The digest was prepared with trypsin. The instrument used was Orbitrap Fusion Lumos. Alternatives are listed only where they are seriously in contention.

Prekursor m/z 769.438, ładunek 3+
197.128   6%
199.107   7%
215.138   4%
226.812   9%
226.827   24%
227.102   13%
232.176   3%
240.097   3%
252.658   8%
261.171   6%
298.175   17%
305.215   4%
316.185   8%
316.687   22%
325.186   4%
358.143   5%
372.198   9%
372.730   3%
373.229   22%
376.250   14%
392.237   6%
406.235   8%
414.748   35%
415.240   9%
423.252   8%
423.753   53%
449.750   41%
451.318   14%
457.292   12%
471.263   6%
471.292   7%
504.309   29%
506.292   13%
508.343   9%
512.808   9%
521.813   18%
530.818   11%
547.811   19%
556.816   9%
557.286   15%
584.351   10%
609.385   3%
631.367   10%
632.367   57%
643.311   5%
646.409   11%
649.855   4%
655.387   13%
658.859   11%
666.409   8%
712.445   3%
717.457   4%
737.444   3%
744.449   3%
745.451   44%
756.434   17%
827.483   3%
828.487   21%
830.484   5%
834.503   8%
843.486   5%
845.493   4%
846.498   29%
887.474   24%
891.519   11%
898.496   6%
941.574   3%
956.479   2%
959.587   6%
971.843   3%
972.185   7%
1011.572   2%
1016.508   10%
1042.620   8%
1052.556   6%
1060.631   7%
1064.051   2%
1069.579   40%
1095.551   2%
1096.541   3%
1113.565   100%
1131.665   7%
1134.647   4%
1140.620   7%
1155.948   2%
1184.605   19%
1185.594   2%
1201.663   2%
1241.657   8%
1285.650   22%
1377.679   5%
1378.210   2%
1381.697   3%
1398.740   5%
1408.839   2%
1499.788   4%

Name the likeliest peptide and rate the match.
[+304.2071]-ILDHDITFGVGPAGTGK[+304.2071] [firm]

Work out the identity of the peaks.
{"cleaved tag": 305.215, "b4²⁺": 392.237, "b5²⁺": 449.750, "y1": 451.318, "b6²⁺": 506.292, "y2": 508.343, "b7-H2O²⁺": 547.811, "b7²⁺": 556.816, "y3": 609.385, "b3": 646.409, "b9-H2O²⁺": 649.855, "b9²⁺": 658.859, "y4": 666.409, "y5": 737.444, "y6": 834.503, "y7": 891.519, "b5": 898.496, "b6": 1011.572}

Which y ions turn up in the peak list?
y1, y2, y3, y4, y5, y6 and y7.

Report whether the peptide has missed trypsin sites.
No site was missed.